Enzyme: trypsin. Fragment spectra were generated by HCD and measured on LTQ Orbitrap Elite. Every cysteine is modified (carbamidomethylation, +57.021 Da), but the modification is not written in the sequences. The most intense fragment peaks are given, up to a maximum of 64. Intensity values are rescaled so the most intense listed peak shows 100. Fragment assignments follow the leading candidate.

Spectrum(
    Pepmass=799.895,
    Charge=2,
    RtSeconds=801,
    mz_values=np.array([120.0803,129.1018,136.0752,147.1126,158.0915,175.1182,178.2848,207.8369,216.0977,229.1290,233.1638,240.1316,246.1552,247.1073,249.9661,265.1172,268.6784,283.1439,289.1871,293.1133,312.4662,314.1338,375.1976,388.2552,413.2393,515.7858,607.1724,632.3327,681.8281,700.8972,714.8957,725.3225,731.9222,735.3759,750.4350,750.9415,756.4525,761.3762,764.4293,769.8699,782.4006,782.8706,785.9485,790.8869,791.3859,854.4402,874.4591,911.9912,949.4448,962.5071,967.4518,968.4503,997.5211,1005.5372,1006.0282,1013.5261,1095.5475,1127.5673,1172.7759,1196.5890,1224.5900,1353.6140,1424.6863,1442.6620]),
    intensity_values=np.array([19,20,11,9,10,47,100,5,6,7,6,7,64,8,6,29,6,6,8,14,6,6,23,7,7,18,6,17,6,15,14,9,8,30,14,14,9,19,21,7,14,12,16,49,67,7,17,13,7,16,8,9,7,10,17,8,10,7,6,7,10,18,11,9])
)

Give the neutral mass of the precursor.
Take the m/z, subtract 1.00728, multiply what remains by 2, and you get 1597.775 Da.

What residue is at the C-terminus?
That is arginine (R).

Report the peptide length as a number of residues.
Its length is 12 residues.

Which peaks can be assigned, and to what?
175.1182 (y1), 246.1552 (y2), 375.1976 (y3), 632.3327 (y5), 761.3762 (y6), 874.4591 (y7), 515.7858 (y8^2), 735.3759 (y11^2), 293.1133 (b2), 725.3225 (b5), 967.4518 (b7), 1095.5475 (b8), 1224.5900 (b9), 1353.6140 (b10), 1424.6863 (b11), 158.0915 (y1-NH3), 229.1290 (y2-NH3), 1013.5261 (y8-NH3), 949.4448 (b7-H2O), 265.1172 (a2), 1196.5890 (a9), 790.8869 (precursor-H2O^2), 791.3859 (precursor-NH3^2), 120.0803 (imm F), 136.0752 (imm Y), 968.4503 (b7 iso1)

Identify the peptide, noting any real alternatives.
{"EYFERLEKEEAR": "99%"}

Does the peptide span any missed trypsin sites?
2 found, after R5 and K8.

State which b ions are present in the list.
b2, b5, b7, b8, b9, b10 and b11.

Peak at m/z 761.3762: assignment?
The peak at m/z 761.3762 belongs to y6, i.e. the last 6 residues (EKEEAR), charge 1+.